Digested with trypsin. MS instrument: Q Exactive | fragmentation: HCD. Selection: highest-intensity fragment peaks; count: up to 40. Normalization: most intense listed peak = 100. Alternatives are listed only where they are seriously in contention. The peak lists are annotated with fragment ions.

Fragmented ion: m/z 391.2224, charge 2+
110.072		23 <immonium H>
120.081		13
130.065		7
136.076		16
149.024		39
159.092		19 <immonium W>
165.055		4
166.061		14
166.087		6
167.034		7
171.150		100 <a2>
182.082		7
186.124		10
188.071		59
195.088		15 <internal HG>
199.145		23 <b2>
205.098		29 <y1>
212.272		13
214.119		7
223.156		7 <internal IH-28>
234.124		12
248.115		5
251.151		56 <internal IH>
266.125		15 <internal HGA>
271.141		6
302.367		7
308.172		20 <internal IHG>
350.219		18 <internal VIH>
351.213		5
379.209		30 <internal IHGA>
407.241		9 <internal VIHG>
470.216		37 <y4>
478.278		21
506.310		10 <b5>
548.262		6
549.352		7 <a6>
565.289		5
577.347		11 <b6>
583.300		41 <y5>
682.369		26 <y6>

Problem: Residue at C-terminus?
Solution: Tryptophan, symbol W.

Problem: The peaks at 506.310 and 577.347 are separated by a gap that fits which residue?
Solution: Subtraction gives 71.037, which matches the residue mass of alanine (A) (71.037).

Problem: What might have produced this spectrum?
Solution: VVIHGAW
Chance of being right: 99%

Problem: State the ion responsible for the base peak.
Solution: Ion a2 is the peak at m/z 171.150: the first 2 residues (VV), charge 1+, minus CO.

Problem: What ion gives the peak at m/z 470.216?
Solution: m/z 470.216: y4, the last 4 residues (HGAW), charge 1+.

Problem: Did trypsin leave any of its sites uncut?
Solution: Missed sites: 0.

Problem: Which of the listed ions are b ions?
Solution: b2, b5 and b6.